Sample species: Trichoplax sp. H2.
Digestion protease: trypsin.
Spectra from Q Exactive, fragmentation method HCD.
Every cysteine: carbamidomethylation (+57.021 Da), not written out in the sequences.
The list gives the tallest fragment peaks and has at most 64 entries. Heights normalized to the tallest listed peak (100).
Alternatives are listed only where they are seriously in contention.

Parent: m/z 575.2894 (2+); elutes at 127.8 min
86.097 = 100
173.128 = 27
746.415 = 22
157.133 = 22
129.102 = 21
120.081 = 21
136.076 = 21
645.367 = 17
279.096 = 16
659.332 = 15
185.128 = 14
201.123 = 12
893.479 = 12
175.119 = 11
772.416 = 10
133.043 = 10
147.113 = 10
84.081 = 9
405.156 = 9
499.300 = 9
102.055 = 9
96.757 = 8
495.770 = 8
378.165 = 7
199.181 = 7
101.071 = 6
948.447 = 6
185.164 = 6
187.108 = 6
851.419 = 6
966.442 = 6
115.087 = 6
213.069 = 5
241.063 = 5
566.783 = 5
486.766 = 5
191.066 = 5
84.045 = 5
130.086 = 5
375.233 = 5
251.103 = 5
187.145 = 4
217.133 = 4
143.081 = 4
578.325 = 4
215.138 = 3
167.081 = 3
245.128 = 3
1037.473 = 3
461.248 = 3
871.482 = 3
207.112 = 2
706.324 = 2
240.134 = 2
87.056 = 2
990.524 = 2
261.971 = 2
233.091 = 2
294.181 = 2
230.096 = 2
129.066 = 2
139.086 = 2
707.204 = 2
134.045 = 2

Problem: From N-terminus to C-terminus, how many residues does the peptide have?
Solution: Peptide length = 9 residues.

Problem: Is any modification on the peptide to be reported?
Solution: None.

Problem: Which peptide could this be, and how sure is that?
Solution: YDVICPVQR
Confidence: near certain
Lower-ranked matches: none close

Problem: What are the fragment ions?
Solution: 175.12 -> y1, 499.30 -> y4, 659.33 -> y5, 772.42 -> y6, 871.48 -> y7, 279.10 -> b2, 378.17 -> b3, 251.10 -> a2, 566.78 -> p-NH3++, 84.05 -> immonium Q-NH3, 86.10 -> immonium L/I, 101.07 -> immonium Q, 133.04 -> immonium C(cam), 136.08 -> immonium Y, 134.05 -> immonium C(cam) isotope

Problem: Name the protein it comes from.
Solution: Proline iminopeptidase (TRIADDRAFT_27689, B3S1Y9, Trichoplax adhaerens), residues 271 to 279.